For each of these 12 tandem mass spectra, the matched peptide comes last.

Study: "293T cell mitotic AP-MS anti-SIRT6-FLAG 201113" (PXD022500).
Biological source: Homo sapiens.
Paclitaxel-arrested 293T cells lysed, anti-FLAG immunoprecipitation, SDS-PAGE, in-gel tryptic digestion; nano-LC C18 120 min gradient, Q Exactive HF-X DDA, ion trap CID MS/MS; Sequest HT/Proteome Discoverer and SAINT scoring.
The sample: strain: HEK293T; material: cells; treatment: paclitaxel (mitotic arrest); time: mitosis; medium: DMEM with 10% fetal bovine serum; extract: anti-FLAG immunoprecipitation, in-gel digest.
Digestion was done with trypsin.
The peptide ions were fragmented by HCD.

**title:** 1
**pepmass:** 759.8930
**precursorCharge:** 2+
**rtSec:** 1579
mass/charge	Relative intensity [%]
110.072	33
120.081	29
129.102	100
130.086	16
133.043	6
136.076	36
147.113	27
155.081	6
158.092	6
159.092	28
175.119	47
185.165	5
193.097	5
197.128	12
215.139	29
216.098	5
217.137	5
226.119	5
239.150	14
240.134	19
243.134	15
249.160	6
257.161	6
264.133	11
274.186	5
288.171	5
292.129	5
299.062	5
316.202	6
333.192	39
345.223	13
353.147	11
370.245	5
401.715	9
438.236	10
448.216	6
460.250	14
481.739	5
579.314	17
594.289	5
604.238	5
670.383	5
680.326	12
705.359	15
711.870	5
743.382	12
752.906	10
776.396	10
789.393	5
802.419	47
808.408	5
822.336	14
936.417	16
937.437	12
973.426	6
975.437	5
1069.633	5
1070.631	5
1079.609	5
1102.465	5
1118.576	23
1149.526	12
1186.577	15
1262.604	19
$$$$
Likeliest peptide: KQINVC(cam)SQLDWK
ID confidence: 99%
Annotated peaks:
129.102  y1-18
333.192  y2
159.092  Imm-W
147.113  y1
1262.604  y10
240.134  b2-17
936.417  y7
130.086  y1-17
1186.577  b10
239.150  b2-18
1149.526  y9
743.382  b6
776.396  y6
133.043  Imm-C(cam)
448.216  y3
257.161  b2
370.245  b3

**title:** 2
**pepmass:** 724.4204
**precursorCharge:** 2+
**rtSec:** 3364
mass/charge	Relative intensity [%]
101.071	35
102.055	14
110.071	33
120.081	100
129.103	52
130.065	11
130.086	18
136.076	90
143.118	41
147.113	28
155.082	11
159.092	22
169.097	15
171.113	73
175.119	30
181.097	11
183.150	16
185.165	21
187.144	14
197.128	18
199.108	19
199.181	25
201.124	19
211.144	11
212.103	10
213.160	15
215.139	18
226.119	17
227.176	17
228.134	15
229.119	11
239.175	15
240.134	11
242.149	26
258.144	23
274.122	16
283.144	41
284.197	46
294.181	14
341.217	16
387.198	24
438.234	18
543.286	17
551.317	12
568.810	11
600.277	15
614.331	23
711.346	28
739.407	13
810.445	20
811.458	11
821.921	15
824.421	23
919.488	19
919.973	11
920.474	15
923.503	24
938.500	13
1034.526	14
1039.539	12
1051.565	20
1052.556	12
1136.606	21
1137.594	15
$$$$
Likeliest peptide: AVLLQVIC(cam)LYQK
ID confidence: 99%
Annotated peaks:
136.076  Imm-Y
171.113  b2
129.103  y1-18
284.197  b3
143.118  a2
101.071  Imm-Q
147.113  y1
711.346  y5
923.503  y7
258.144  y2-17
1051.565  y8
438.234  y3
130.086  y1-17
341.217  internal-LQV
1034.526  y8-17
551.317  y4

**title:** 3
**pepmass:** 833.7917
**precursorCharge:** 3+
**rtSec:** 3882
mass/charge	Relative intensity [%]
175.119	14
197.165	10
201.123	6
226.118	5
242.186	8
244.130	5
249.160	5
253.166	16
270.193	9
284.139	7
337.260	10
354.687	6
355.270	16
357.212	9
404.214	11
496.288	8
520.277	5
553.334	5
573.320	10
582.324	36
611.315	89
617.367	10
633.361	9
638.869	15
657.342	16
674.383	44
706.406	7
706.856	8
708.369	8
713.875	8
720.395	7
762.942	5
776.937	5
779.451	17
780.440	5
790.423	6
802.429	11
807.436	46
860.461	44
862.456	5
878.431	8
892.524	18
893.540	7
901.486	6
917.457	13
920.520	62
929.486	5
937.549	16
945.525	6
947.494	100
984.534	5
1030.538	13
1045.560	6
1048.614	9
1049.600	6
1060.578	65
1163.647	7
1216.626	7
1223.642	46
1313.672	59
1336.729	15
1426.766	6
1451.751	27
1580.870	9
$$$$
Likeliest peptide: LRPEDPVLKDLYLSWGTVLER
ID confidence: 99%
Annotated peaks:
947.494  y8
611.315  b5
1060.578  y9
920.520  b8
1223.642  y10
807.436  b7
674.383  y6
860.461  y7
582.324  b10^2+
1451.751  y12
892.524  a8
253.166  b2-17
1336.729  y11
638.869  b11^2+
175.119  y1
617.367  y5
573.320  b10-18^2+
270.193  b2
1048.614  b9
357.212  internal-LKD
708.369  b6
496.288  b4
242.186  internal-LK
720.395  b12^2+
1163.647  b10
790.423  y13^2+
354.687  b6^2+
201.123  internal-LS
244.130  internal-KD
553.334  internal-PVLKD
776.937  b13^2+
520.277  internal-KDLY
929.486  y8-18

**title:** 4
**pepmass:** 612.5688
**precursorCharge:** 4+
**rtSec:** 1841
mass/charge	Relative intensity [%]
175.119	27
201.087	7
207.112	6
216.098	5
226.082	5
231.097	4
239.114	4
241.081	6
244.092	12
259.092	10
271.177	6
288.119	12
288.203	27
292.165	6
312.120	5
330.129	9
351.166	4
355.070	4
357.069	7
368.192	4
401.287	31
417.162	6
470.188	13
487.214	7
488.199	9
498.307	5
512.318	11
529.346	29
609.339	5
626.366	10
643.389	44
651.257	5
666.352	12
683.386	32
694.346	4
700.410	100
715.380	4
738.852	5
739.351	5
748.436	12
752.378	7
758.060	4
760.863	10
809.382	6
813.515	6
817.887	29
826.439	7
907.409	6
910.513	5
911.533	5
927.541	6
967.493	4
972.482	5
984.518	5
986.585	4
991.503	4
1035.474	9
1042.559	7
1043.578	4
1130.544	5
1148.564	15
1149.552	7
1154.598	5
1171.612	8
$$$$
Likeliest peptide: SAEEAYKQQIKEDNIGNQLLR
ID confidence: 99%
Annotated peaks:
700.410  y6
643.389  y5
683.386  y6-17
401.287  y3
817.887  b14^2+
529.346  y4
175.119  y1
288.203  y2
1148.564  b10
470.188  b5-18
288.119  b3
512.318  y4-17
259.092  internal-EE
760.863  b13^2+
626.366  y5-17
1035.474  b9
488.199  b5
330.129  internal-AEE
1171.612  y10
487.214  internal-KEDN
826.439  y14-17^2+
201.087  internal-AE
1042.559  y9
241.081  internal-EE-18
292.165  internal-YK
271.177  y2-17
927.541  y8
907.409  b8
417.162  b4
498.307  internal-KQQI
1130.544  b10-18
910.513  y8-17
651.257  b6
312.120  internal-AEE-18
694.346  b12-18^2+
231.097  internal-EE-28

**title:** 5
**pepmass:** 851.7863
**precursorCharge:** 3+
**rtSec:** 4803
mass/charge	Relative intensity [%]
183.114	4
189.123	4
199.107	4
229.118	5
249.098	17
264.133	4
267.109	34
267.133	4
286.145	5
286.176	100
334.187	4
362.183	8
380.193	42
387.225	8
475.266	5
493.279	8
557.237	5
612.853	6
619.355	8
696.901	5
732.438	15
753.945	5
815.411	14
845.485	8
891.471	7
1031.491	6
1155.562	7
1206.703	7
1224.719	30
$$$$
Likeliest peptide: EHILPSLAHLLPALDC(cam)LEGSTPGL
ID confidence: 90%
Annotated peaks:
286.176  y3
380.193  b3
267.109  b2
1224.719  b11
249.098  b2-18
493.279  b4
362.183  b3-18
387.225  y4
619.355  internal-PSLAHL
1206.703  b11-18
612.853  b11^2+
475.266  b4-18
557.237  internal-PALDC(cam)
229.118  internal-LD
696.901  b13^2+
189.123  y2
199.107  internal-TP

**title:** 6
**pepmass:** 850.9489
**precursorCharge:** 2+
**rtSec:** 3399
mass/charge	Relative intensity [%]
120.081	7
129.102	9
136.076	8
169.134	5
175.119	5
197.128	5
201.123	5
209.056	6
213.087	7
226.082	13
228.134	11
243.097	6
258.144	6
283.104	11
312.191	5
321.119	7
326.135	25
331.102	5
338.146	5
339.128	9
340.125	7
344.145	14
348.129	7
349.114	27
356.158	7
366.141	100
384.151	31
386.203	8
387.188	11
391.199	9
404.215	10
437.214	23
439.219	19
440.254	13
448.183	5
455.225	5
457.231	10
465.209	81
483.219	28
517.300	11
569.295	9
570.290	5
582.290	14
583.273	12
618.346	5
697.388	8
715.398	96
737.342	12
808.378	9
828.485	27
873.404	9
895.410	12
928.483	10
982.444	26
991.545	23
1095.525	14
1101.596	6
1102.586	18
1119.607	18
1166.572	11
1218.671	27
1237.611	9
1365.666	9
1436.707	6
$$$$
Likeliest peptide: (pyro)-QNGTVVQYLPTLQEK
ID confidence: 99%
Annotated peaks:
366.141  b4-18
715.398  y6
465.209  b5-18
384.151  b4
483.219  b5
1218.671  y10
828.485  y7
991.545  y8
1102.586  y9-17
1119.607  y9
582.290  b6
226.082  b2
283.104  b3
228.134  internal-VQ
517.300  y4
387.188  y3-17
404.215  y3
569.295  internal-PTLQE
873.404  b8
391.199  internal-VQY
129.102  y1-18
386.203  y3-18
136.076  Imm-Y
697.388  y6-18
356.158  a4
209.056  b2-17
258.144  y2-18
1101.596  y9-18
455.225  a5
312.191  internal-LPT
201.123  internal-TV
618.346  y5

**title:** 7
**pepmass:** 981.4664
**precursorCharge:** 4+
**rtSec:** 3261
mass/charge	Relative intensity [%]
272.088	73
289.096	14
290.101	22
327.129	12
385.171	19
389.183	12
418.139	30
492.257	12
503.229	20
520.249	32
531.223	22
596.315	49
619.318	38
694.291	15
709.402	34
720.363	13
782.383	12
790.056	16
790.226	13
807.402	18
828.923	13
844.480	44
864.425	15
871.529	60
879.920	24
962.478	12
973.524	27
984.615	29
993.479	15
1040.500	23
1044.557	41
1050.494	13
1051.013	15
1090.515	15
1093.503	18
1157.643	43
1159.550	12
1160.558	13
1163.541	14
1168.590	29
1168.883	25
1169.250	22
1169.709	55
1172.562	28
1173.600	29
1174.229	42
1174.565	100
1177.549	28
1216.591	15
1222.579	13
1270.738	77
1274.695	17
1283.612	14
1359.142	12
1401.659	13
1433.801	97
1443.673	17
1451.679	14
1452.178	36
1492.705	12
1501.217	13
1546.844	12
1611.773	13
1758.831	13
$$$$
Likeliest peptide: DSSLPGDLHVTSGPESPFNNIFNDVDKSEDLPSHQK
ID confidence: 90%
Annotated peaks:
1174.565  y32^3+ M+1
272.088  b3-18
596.315  y5
1174.229  y32^3+
619.318  internal-PGDLHV
1452.178  y26^2+ M+1
709.402  y6
520.249  internal-PGDLH
1168.590  y10
1172.562  y20^2+
879.920  y15^2+
1040.500  y9
290.101  b3
385.171  b4-18
807.402  y7-17
993.479  y17^2+
1451.679  y26^2+
1163.541  y20-18^2+
1283.612  y11
1501.217  y27^2+
1758.831  y15
1611.773  y14
1050.494  y18^2+
1492.705  b15

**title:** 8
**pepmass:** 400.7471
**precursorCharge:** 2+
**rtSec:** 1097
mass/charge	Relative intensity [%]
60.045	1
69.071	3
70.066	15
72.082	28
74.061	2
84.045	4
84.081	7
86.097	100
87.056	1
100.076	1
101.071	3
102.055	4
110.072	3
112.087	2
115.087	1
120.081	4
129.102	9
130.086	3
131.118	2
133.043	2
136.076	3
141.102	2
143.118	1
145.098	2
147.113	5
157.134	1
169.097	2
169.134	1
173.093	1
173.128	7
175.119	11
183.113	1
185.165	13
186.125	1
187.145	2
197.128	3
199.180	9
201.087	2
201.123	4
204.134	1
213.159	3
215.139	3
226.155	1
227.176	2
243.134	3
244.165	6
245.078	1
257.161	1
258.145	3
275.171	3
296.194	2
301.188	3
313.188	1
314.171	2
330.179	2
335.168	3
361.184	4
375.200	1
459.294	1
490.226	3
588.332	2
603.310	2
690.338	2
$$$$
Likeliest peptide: VLEAIQK
ID confidence: 95%
Annotated peaks:
86.097  Imm-L/I
72.082  Imm-V
185.165  a2
129.102  y1-18
84.081  Imm-K-17
147.113  y1
84.045  Imm-E-18
102.055  Imm-E
215.139  internal-LE-28
101.071  Imm-Q
258.145  y2-17
213.159  b2
243.134  internal-LE
275.171  y2
130.086  y1-17
314.171  internal-LEA
588.332  y5
201.087  internal-EA
257.161  y2-18
459.294  y4
173.093  internal-EA-28
313.188  internal-AIQ

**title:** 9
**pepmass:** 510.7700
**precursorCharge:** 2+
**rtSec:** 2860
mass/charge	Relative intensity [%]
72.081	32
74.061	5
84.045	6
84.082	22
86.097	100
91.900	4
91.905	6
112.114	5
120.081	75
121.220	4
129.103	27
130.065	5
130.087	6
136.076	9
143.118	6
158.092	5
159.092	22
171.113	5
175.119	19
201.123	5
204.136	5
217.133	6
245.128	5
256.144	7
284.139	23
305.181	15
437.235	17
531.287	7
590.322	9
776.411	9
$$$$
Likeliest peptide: FPWVWTGK
ID confidence: 98%
Annotated peaks:
120.081  Imm-F
72.081  Imm-V
129.103  y1-18
284.139  internal-PW
84.082  Imm-K-17
159.092  Imm-W
437.235  y7^2+
305.181  y3
590.322  y5
776.411  y6
256.144  internal-PW-28
130.087  y1-17
217.133  a2
74.061  Imm-T
245.128  b2
204.136  y2

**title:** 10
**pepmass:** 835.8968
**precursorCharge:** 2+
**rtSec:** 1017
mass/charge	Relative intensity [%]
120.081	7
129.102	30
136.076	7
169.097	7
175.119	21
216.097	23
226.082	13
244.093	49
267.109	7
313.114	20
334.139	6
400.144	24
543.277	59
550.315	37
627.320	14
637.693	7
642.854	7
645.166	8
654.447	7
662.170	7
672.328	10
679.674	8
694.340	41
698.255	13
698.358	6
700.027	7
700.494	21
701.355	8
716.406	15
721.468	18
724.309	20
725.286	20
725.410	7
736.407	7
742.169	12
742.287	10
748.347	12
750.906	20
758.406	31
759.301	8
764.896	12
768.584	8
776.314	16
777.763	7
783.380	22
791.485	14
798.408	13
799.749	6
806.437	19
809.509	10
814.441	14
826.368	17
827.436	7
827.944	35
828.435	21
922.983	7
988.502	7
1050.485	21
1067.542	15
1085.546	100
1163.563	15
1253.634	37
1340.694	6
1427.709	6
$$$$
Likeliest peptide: NESSPAPPDSDADKLK
ID confidence: 90%
Annotated peaks:
1085.546  y10
543.277  y10^2+
244.093  b2
1253.634  y12
758.406  y7-18
129.102  y1-18
400.144  b4-18
216.097  a2
313.114  b3-18
1067.542  y10-18
627.320  y12^2+
226.082  b2-18
988.502  y9
1427.709  y14
1340.694  y13

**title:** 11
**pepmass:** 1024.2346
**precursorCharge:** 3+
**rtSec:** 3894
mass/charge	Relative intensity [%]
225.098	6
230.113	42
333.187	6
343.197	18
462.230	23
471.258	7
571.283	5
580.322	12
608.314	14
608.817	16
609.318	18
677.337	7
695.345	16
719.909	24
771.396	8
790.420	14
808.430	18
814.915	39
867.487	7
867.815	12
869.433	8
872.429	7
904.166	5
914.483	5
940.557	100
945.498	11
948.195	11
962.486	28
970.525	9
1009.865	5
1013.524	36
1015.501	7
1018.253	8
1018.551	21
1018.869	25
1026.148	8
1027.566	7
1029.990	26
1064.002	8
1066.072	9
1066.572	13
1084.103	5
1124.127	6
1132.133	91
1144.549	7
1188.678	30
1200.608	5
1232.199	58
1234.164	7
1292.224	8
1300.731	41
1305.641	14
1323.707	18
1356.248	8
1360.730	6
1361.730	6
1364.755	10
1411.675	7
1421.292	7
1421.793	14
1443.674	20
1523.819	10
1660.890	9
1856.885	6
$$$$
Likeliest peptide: TQLQHSLPLLLIC(cam)DNLRDPGNLGTILR
ID confidence: 90%
Annotated peaks:
940.557  y9
1132.133  y20^2+
1232.199  y22^2+
230.113  b2
1300.731  y23^2+
1188.678  y21^2+
719.909  y13^2+
808.430  b7
343.197  b3
695.345  b6
790.420  b7-18
608.314  b5
1421.793  y13-17
1066.572  b18^2+ M+1
580.322  a5
1364.755  y24^2+
970.525  y17^2+
1066.072  b18^2+
1356.248  y24-17^2+
1292.224  y23-17^2+
677.337  b6-18
471.258  b4
1421.292  y25^2+
225.098  internal-HS

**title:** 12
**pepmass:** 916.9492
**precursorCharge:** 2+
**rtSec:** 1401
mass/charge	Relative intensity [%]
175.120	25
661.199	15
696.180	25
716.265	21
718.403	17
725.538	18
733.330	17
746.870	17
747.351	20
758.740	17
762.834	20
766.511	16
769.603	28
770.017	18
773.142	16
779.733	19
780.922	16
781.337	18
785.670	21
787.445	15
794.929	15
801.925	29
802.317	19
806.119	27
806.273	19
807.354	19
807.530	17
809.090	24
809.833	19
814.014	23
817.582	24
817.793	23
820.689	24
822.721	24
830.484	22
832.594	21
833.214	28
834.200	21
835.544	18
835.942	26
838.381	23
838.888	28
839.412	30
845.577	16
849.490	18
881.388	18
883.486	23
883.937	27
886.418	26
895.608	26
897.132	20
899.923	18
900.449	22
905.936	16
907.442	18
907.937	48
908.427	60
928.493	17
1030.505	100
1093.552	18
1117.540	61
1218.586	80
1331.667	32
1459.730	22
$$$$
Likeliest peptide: SASQGALTSPSVSFSNHR
ID confidence: 90%
Annotated peaks:
1030.505  y9
1218.586  y11
1117.540  y10
908.427  precursor-17^2+
907.937  precursor-18^2+
1331.667  y12
175.120  y1
1459.730  y14
900.449  b10
747.351  y6